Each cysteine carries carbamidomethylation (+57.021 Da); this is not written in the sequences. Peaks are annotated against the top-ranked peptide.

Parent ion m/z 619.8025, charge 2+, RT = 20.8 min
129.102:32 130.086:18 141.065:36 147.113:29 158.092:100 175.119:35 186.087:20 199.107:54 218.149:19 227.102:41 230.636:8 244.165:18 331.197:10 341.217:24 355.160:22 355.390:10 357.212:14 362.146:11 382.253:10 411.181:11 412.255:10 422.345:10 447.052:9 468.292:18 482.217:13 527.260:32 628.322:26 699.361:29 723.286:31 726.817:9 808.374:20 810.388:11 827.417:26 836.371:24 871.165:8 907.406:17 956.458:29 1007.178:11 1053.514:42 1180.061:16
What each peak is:
ion	m/z
y1-H2O	129.102
y1-NH3	130.086
y1	147.113
a2	158.092
b2	186.087
int PE-CO	199.107
y2	218.149
int PE	227.102
int PEQ	355.160
int CHL	411.181
y4	468.292
int ACHL	482.217
y9^2	527.260
y5	628.322
y6	699.361
int PEQACH	723.286
y7-NH3	810.388
y7	827.417
y8	956.458
y9	1053.514
Best candidate: NAPEQACHLAK (confidence 0.99)
Calculated mass: 1237.5874 Da
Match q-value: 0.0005
Species: Homo sapiens
Order taken from the database: N1-A2, H8-L9

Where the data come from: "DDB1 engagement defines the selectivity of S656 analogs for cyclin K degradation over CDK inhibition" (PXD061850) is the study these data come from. Sample from Homo sapiens. Conditions of this sample: strain: OCI-AML5; material: cells. The peptides result from digestion with trypsin. Instrument: Q Exactive HF; fragmentation: HCD.